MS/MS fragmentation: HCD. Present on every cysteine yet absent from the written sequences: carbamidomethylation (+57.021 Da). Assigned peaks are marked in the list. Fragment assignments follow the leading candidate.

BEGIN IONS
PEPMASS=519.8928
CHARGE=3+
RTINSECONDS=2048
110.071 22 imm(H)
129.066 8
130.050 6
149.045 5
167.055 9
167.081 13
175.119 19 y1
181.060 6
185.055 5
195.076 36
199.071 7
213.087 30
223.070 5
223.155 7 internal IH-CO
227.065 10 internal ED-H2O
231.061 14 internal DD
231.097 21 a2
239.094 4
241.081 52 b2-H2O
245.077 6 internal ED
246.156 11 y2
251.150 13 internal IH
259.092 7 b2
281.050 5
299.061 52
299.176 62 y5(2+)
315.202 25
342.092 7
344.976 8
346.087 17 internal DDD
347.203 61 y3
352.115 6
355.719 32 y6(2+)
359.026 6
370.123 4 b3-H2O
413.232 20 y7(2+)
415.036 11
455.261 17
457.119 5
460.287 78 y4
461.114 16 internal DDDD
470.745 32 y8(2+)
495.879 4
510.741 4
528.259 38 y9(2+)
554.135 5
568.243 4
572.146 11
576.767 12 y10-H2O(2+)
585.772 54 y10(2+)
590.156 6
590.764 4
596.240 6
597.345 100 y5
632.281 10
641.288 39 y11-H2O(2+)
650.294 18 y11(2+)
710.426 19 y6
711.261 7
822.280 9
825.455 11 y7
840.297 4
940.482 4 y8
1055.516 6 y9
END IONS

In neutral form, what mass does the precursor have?
Take the m/z, subtract 1.00728, multiply what remains by 3, and you get 1556.657 Da.

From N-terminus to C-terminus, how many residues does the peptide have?
13 residues in total.

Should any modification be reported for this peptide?
The answer is no.

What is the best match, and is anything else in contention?
#1 EEEDDDDIHITAR	0.99

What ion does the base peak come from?
Assignment for m/z 597.345: y5, i.e. the last 5 residues (HITAR), charge 1+.